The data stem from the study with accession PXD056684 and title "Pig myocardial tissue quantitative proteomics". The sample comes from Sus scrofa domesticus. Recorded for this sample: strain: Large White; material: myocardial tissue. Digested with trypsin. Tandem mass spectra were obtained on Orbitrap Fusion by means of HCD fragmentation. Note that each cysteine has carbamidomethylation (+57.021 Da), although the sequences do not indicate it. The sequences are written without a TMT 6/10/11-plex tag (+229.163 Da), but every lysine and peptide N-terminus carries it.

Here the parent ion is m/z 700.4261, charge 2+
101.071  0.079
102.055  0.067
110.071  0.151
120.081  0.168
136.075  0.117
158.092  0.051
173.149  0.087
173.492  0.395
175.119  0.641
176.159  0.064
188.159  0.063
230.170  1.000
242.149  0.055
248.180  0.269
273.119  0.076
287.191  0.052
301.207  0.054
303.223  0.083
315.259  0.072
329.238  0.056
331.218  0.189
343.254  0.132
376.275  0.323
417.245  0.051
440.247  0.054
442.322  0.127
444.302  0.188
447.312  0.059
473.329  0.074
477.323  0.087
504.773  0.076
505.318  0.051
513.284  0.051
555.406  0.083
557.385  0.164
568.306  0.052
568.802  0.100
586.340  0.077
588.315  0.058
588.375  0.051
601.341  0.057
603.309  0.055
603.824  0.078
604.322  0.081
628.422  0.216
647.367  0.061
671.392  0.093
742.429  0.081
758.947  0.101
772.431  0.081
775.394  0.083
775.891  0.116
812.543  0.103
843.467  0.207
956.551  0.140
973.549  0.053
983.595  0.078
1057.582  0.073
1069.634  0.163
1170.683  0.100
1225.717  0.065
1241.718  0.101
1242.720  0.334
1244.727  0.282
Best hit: TLLAAIQAVDR
How sure: firm
Modified residues: only the fixed ones | Elemental formula: C59[13C]4H111N16[15N]O18 | Precursor neutral mass: 1398.838 Da | Stretches of unproven order: A5-I6, Q7-D10
Peak assignments:
101.07,imm. Q
158.09,y1-NH3+
175.12,y1+
230.17,cleaved tag
273.12,y2-NH3+
303.22,a1+
331.22,b1+
444.30,b2+
557.39,b3+
588.32,y5+
628.42,b4+
772.43,y7+
812.54,b6+
843.47,y8+
956.55,y9+
1069.63,y10+